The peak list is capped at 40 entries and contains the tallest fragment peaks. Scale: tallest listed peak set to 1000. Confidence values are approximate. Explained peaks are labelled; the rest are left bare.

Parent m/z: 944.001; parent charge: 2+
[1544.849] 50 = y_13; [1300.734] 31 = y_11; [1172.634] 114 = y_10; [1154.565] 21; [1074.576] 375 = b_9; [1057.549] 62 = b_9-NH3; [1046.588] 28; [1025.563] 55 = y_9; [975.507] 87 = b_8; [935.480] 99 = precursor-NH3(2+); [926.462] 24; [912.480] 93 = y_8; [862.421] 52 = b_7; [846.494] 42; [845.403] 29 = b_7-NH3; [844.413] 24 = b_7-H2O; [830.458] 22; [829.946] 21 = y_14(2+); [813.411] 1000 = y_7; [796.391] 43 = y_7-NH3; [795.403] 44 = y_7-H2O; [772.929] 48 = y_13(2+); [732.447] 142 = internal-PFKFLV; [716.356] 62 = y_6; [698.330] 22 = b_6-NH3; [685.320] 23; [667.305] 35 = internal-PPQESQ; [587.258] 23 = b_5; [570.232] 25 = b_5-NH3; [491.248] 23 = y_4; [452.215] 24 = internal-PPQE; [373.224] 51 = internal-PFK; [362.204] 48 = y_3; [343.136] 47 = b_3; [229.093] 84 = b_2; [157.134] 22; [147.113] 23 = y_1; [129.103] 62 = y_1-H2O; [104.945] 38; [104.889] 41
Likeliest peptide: NNNPFKFLVPPQESQK
Conf.: high
Also possible: -
Mods: none
Formula: C86H131N23O25
Explained intensity: 92%
Cleavages seen: 11 of 15
Neutral mass: 1885.987 Da

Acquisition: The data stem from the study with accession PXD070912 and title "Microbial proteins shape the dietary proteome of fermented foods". Sample conditions: material: tempeh; extract: SDS lysate, S-Trap tryptic peptides. Protease: trypsin. Mass spectrometer Orbitrap Exploris 480, fragmentation HCD.